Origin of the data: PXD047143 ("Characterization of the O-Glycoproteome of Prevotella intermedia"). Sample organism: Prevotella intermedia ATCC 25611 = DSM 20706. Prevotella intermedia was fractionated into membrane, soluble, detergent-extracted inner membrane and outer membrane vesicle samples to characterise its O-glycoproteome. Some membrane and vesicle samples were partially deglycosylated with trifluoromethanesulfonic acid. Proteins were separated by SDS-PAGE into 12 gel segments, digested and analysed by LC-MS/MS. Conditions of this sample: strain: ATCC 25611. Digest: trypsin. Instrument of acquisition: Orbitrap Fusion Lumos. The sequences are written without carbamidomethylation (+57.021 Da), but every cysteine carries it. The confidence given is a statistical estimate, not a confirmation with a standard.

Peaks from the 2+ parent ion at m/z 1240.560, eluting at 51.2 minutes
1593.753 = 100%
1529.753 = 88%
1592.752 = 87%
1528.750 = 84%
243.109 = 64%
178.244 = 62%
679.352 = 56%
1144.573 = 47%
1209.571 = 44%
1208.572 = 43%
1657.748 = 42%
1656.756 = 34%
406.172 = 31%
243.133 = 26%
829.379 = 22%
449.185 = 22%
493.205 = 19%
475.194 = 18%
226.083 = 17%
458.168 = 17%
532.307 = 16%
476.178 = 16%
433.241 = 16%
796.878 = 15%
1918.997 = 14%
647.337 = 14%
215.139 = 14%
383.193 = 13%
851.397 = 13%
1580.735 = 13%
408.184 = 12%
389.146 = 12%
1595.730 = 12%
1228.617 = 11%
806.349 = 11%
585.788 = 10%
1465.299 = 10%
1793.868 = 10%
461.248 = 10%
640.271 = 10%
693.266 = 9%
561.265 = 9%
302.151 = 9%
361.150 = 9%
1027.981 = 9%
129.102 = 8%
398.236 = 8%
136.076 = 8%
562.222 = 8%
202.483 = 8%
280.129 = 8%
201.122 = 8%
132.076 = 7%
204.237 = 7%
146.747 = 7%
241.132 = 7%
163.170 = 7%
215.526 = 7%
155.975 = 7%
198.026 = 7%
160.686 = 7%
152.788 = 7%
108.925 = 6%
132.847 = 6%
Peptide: NQYSMSLPGFM(+15.99)PM(+15.99)IGDAFGQTR
Assignment confidence: 90%
Formula: C107H162N28O34S3; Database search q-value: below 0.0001; Precursor neutral mass: 2479.105 Da; Order taken from the database: N1-Q2, M5-L7, P8-M11, P12-I14, G15-D16, A17-F18, G19-R22
Peaks accounted for:
m/z 461.248: y4
m/z 679.352: y6
m/z 851.397: y8
m/z 1208.572: y11
m/z 1656.756: y15
m/z 243.109: b2
m/z 406.172: b3
m/z 493.205: b4
m/z 1144.573: y11-CH4SO
m/z 1592.752: y15-CH4SO
m/z 226.083: b2-NH3
m/z 389.146: b3-NH3
m/z 475.194: b4-H2O
m/z 476.178: b4-NH3
m/z 693.266: b6-H2O
m/z 806.349: b7-H2O
m/z 302.151: internal PGF
m/z 449.185: internal PGFM(+15.99)
m/z 136.076: Y immonium
m/z 1209.571: y11 M+1
m/z 1593.753: y15-CH4SO M+1
m/z 1657.748: y15 M+1